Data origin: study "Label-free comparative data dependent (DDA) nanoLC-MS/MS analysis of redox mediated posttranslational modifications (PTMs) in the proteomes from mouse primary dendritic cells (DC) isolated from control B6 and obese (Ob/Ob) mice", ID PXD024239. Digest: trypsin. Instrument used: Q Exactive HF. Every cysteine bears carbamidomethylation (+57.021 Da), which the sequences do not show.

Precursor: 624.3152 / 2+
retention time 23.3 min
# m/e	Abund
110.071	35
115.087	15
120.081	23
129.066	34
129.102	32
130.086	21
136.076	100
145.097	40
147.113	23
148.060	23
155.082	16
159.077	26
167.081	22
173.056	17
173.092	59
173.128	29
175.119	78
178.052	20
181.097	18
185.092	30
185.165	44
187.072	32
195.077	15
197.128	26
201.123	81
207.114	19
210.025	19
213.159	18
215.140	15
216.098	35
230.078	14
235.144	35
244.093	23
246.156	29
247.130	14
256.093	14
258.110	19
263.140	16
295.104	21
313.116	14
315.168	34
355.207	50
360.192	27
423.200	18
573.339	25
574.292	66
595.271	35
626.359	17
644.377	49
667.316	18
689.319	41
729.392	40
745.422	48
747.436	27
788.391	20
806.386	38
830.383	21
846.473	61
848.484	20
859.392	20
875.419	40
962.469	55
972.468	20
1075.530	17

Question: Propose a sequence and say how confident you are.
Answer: TALSSVDAAQRE - very strong, 99%

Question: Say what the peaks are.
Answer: {"y1": 148.060, "y5": 574.292, "y6": 689.319, "y7": 788.391, "y8": 875.419, "y9": 962.469, "y10": 1075.530, "b2": 173.092, "b2-H2O": 155.082, "a2": 145.097}

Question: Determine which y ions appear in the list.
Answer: y1, y5, y6, y7, y8, y9 and y10.

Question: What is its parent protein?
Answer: DNA-directed RNA polymerase I subunit RPA1 (Polr1a, O35134), residues 512 to 523.